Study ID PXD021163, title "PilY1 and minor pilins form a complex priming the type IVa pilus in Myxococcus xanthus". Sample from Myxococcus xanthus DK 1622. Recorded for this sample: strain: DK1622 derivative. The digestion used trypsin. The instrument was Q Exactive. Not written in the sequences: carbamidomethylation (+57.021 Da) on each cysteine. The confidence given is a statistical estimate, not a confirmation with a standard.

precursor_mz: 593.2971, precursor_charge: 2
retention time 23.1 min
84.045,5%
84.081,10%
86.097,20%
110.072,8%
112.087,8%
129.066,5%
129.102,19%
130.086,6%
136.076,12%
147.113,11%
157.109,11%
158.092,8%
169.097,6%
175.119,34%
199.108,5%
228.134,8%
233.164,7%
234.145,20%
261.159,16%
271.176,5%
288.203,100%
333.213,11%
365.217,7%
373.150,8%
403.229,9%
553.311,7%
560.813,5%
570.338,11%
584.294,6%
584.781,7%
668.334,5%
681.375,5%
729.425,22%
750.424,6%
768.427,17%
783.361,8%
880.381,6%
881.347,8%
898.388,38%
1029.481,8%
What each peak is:
y1+ +R 175.119
y2+ +L 288.203
y3+ +D 403.229
y9+ 1029.481
b5+ 553.311
b6+ +D 668.334
b7+ +D 783.361
b8+ +D 898.388
y1-H2O+ 157.109
y1-NH3+ 158.092
y2-NH3+ 271.176
b8-H2O+ 880.381
prec-H2O++ 584.294
prec-NH3++ 584.781
internal-PA 169.097
L/I immonium 86.097
R-NH3 immonium 112.087
Best match: RPALDDDDLR
Assignment confidence: 0.99
Molecular formula: C48H80N16O19
Theoretical neutral mass: 1184.5786 Da
Precursor error: +0.9 ppm
Matched intensity: 55%
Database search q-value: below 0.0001
Protein: PEGA domain-containing protein (MXAN_5743, Q1D0E3)
Protein's organism: Myxococcus xanthus